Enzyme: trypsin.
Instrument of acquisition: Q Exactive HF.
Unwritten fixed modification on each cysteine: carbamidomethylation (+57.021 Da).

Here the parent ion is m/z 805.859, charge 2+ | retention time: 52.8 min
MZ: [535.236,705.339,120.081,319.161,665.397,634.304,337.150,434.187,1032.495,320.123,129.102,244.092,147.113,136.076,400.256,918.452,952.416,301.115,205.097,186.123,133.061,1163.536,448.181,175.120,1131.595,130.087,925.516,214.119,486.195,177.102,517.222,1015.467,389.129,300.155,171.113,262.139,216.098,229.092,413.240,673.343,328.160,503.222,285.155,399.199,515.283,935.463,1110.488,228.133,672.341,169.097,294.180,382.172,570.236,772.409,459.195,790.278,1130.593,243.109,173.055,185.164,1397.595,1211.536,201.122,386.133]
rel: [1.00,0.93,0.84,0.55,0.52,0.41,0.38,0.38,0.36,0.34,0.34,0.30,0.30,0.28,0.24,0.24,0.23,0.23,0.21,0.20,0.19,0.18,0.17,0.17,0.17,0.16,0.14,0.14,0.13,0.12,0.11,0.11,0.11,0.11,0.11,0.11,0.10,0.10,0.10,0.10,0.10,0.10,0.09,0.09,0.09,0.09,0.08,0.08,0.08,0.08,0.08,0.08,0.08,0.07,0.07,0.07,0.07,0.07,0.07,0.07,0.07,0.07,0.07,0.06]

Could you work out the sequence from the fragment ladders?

Charge 2+ and m/z 805.859 put the neutral mass of the precursor at 1609.703 Da.

Reading from the C-terminal end, the y series starts at water plus a proton (19.018):
y1 147.113: +128.095 = K
y2 262.139: +115.026 = D
y3 319.161: +57.022 = G
y4 434.187: +115.026 = D
y5 535.236: +101.049 = T
y6 634.304: +99.068 = V
y7 705.339: +71.035 = A
y9 918.452: +213.113 = a gap, perhaps G + R, or N + V
y10 1032.495: +114.043 = N
y11 1163.536: +131.041 = M
From: last y ion; to: whole peptide (MH+); difference: 447.17 = an unassigned stretch

The b ladder begins at 1.007 (a proton) and is read from the N-terminus:
b2 205.097: +204.090 = a gap, perhaps F + G
b3 320.123: +115.026 = D
b4 448.181: +128.058 = Q

That gives [gap 204.090]DQMN[gap 213.113]AVTDGDK; these steps do not settle the rest.

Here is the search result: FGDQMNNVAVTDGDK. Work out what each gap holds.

- FG: calculated 204.090, observed 204.090
- NV: calculated 213.111, observed 213.113
Total: 1609.704 Da calculated, 1609.703 Da from the precursor.

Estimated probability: 99%
Annotation: imm. F at 120.081 | y1-H2O at 129.102 | y1-NH3 at 130.087 | y1 at 147.113 | int. VA at 171.113 | int. GD at 173.055 | a2 at 177.102 | int. NV-CO at 186.123 | int. VT at 201.122 | b2 at 205.097 | int. NV at 214.119 | int. DQ-CO at 216.098 | int. NN at 229.092 | int. DQ at 244.092 | y2 at 262.139 | int. NVA at 285.155 | int. GDQ at 301.115 | y3 at 319.161 | b3 at 320.123 | int. NNV at 328.160 | int. TDGD at 389.129 | int. NNVA at 399.199 | y4 at 434.187 | b4 at 448.181 | y5-H2O at 517.222 | y5 at 535.236 | y6 at 634.304 | y7 at 705.339 | b7-NH3 at 790.278 | y9 at 918.452 | y10-NH3 at 1015.467 | y10 at 1032.495 | y11 at 1163.536